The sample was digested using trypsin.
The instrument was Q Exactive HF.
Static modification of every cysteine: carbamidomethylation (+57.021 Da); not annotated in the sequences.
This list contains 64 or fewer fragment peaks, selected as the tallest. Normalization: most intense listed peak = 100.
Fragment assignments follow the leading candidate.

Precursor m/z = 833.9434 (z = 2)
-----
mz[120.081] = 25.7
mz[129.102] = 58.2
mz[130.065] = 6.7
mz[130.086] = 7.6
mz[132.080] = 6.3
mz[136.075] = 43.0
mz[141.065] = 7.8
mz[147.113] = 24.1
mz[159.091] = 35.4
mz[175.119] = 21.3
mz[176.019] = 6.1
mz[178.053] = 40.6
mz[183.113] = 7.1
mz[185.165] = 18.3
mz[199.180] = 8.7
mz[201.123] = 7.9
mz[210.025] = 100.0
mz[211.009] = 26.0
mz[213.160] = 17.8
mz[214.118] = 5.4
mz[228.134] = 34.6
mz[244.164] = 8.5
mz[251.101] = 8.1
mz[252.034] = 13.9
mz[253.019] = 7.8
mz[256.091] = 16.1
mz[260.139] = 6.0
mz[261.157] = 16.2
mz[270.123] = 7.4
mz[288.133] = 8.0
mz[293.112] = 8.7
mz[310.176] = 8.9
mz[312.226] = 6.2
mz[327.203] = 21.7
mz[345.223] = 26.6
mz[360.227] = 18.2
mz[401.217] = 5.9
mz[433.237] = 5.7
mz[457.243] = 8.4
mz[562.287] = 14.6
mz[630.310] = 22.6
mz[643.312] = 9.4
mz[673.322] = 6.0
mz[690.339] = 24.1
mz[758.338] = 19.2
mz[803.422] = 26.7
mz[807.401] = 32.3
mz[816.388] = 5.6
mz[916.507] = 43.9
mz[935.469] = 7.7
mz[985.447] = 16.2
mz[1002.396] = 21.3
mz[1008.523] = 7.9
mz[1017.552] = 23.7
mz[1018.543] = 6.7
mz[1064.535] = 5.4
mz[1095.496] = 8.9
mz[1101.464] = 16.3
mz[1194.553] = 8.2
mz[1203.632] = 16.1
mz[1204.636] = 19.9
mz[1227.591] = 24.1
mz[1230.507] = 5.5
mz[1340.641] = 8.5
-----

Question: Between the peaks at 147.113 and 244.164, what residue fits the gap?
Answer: The peaks are 97.051 apart, matching proline (P) with residue mass 97.053.

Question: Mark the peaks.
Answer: 147.11 (y1), 244.16 (y2), 630.31 (y6), 1095.50 (y10), 1194.55 (y11), 213.16 (b2), 360.23 (b3), 129.10 (y1-H2O), 130.09 (y1-NH3), 1203.63 (b11-H2O), 1204.64 (b11-NH3), 185.17 (a2), 120.08 (immonium F)

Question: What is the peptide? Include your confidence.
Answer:
1. LVFIVDHNVPSDSPK (prob. 0.99)

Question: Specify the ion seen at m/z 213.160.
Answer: The peak at m/z 213.160 belongs to b2, i.e. the first 2 residues (LV), charge 1+.

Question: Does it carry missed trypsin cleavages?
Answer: Count: 0.